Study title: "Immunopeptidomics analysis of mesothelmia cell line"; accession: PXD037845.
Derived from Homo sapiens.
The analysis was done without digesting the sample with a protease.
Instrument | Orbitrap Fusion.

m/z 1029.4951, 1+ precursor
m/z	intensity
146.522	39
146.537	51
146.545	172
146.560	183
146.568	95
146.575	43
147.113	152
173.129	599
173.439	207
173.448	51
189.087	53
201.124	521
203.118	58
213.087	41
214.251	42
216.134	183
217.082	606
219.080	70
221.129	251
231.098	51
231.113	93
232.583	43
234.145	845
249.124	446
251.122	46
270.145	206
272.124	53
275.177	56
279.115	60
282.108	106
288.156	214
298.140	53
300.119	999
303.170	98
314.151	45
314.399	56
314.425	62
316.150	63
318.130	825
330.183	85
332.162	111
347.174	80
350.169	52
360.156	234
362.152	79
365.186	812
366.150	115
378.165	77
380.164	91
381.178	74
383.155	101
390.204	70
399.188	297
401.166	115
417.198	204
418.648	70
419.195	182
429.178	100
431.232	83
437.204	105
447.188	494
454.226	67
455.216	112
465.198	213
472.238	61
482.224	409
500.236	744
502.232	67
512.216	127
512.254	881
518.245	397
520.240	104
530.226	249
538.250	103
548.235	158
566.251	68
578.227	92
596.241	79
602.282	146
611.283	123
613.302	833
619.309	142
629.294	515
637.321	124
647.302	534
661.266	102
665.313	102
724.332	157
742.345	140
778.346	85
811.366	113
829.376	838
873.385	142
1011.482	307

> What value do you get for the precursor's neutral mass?
1028.488 Da. Working: subtract the proton mass 1.00728 from the m/z, then multiply by 1.

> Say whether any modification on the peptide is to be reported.
No, there is none to report.

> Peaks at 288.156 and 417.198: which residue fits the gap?
That is a gap of 129.042, so it matches glutamate (E) (residue mass 129.043).

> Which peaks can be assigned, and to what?
y1 at 147.113 | a2 at 173.129 | int SE-28 at 189.087 | b2 at 201.124 | int ET-18 at 213.087 | y2-18 at 216.134 | int SE at 217.082 | int MS at 219.080 | int TF-28 at 221.129 | int ET at 231.098 | int TF-18 at 231.113 | y2 at 234.145 | int TF at 249.124 | int FM-28 at 251.122 | int FM at 279.115 | b3 at 288.156 | int VSE-18 at 298.140 | int SET-18 at 300.119 | int VSE at 316.150 | int SET at 318.130 | y3-18 at 347.174 | int ETF-18 at 360.156 | int TFM-18 at 362.152 | y3 at 365.186 | int FMS at 366.150 | int ETF at 378.165 | int TFM at 380.164 | b4-18 at 399.188 | b4 at 417.198 | int SETF at 465.198 | b5-18 at 500.236 | y4 at 512.254 | b5 at 518.245 | y5 at 613.302 | a6 at 637.321 | b6-18 at 647.302 | b6 at 665.313 | y6-18 at 724.332 | y6 at 742.345 | b7-18 at 778.346 | y7-18 at 811.366 | y7 at 829.376 | parent-18 at 1011.482

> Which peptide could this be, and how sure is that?
TVSETFMSK (99%)

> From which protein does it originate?
SLIT-ROBO Rho GTPase-activating protein 2 (SRGAP2, O75044), residues 425 to 433; it is shared, with other genes numbering 2.

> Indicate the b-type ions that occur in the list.
b2, b3, b4, b5 and b6.

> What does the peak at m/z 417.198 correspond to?
m/z 417.198 is identified as b4, representing the first 4 residues (TVSE), charge 1+.